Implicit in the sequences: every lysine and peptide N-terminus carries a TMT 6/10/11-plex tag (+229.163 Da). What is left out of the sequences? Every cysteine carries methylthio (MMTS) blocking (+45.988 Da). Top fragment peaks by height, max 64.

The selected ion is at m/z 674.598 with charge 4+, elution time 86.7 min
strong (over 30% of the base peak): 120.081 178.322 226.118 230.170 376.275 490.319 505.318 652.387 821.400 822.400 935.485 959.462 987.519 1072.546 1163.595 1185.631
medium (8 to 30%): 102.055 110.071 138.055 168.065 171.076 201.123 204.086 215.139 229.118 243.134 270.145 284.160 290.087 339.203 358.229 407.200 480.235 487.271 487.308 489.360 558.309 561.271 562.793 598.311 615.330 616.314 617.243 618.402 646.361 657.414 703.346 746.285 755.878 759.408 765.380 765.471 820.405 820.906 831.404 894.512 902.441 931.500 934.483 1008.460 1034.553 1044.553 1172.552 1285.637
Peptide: QEESQAGIIPQLCEELFEK, probability 99%
Mods: only the fixed ones
Molecular formula: C112[13C]8H193N25[15N]2O38S2
Protein: Kinesin-like protein KIF1B (Kif1b, Q60575)
Organism: Mus musculus
Measured neutral mass: 2694.363 Da
Stretches of unproven order: P10-Q11, C13-E14
Peak identities:
- y1, 376.275
- y2, 505.318
- y3, 652.387
- y4, 765.471
- y5, 894.512
- y7, 1172.552
- y8, 1285.637
- y10²⁺, 755.878
- b1, 358.229
- b2, 487.271
- b3, 616.314
- b4, 703.346
- b5, 831.404
- b6, 902.441
- b7, 959.462
- b8, 1072.546
- b9, 1185.631
- y2-H2O, 487.308
- a8, 1044.553
- EL-CO internal, 215.139
- PQ internal, 226.118
- EL internal, 243.134
- IPQ internal, 339.203
- PQLCE internal, 617.243
- PQLCEE internal, 746.285
- imm. E, 102.055
- imm. F, 120.081
- whole tag, 230.170

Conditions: The analysed material came from Mus musculus. The sample: strain: C57BL/6J; material: quadriceps muscle; extract: TiO2 phosphopeptide enrichment (acetyl-lysine flow-through); sex: female; mixed groups: young, aged, aged + Corylin, pooled reference. Proteins were subjected to digestion with trypsin. For these measurements the instrument was Orbitrap Fusion Lumos.